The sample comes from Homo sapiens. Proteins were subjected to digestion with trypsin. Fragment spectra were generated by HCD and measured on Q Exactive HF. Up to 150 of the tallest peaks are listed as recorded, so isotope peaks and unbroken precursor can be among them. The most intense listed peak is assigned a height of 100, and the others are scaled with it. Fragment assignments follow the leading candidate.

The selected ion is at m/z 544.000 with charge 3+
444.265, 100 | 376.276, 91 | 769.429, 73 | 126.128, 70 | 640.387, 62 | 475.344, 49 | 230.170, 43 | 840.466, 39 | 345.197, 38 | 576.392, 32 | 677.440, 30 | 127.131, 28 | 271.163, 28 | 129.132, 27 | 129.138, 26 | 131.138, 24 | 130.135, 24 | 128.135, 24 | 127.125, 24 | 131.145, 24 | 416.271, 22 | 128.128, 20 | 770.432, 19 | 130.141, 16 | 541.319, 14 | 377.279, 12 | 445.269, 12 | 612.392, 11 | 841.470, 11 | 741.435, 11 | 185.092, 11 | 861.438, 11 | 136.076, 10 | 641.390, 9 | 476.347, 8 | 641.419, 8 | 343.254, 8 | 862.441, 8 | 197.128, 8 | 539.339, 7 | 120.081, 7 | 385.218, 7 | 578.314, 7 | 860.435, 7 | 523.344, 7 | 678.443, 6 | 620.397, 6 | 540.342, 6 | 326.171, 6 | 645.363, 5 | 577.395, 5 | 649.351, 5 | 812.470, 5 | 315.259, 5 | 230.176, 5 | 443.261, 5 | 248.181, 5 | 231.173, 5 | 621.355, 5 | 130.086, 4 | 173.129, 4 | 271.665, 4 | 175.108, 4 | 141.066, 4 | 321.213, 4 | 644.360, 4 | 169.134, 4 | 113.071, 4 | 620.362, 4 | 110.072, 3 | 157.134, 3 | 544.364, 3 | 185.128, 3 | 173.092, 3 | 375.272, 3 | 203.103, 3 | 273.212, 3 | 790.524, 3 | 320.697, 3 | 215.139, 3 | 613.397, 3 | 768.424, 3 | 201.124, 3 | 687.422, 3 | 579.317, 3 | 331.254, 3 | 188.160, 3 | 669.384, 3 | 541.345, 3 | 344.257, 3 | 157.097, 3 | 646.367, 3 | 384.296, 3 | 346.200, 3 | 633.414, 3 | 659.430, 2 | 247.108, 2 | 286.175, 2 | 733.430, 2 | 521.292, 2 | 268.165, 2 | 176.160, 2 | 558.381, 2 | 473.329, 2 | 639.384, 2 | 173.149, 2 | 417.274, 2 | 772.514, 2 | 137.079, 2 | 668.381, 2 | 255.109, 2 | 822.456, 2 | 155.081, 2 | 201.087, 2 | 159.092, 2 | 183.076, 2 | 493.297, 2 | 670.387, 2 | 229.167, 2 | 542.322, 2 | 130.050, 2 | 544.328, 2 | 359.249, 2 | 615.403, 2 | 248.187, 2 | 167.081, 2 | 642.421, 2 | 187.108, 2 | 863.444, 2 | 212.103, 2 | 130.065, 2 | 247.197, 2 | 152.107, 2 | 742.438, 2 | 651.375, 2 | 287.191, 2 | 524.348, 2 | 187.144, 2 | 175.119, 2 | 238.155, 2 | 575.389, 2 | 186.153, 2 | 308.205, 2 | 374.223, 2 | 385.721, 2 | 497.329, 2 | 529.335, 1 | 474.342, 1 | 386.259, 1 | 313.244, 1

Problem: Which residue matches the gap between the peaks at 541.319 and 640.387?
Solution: Measured gap 99.068 versus residue mass 99.068: a match to valine (V).

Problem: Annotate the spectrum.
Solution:
ion	m/z
y1 +K[+229.1629]	376.28
y2 +V	475.34
y3 +T	576.39
y4 +T	677.44
y5 +L	790.52
b1 +[+229.1629]-D	345.20
b2 +V	444.27
b3 +P	541.32
b4 +V	640.39
b5 +E	769.43
b6 +A	840.47
y1-NH3	359.25
y3-H2O	558.38
y4-H2O	659.43
y5-H2O	772.51
b6-H2O	822.46
a2	416.27
a4	612.39
a5	741.44
a6	812.47
internal AL-CO	157.13
internal VP-CO	169.13
internal EA-CO	173.09
internal TV-CO	173.13
internal TT-CO	175.11
internal EA-H2O	183.08
internal TT-H2O	185.09
internal AL	185.13
internal LT-CO	187.14
internal VP	197.13
internal EA	201.09
internal TV	201.12
internal TT	203.10
internal LT	215.14
internal ALT-H2O	268.17
internal ALT	286.18
internal PVE	326.17
intact tag	230.17
reporter ion	126.13
reporter ion	127.13
reporter ion	127.13
reporter ion	128.13
reporter ion	128.14
reporter ion	129.13
reporter ion	129.14
reporter ion	130.14
reporter ion	130.14
reporter ion	131.14
reporter ion	131.15
intact tag iso1	231.17
b1 iso1	346.20
y1 iso1	377.28
a2 iso1	417.27
b2 iso1	445.27
y2 iso1	476.35
b3 iso1	542.32
y3 iso1	577.40
a4 iso1	613.40
b4 iso1	641.39
y4 iso1	678.44
a5 iso1	742.44
b5 iso1	770.43
b6 iso1	841.47

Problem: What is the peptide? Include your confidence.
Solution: [+229.1629]-DVPVEALTTVK[+229.1629]
Estimated confidence: confident, 99%
Competing matches: -

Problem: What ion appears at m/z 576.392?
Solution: m/z 576.392 is labelled y3, which refers to the last 3 residues (TVK), charge 1+.

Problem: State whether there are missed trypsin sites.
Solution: No missed sites.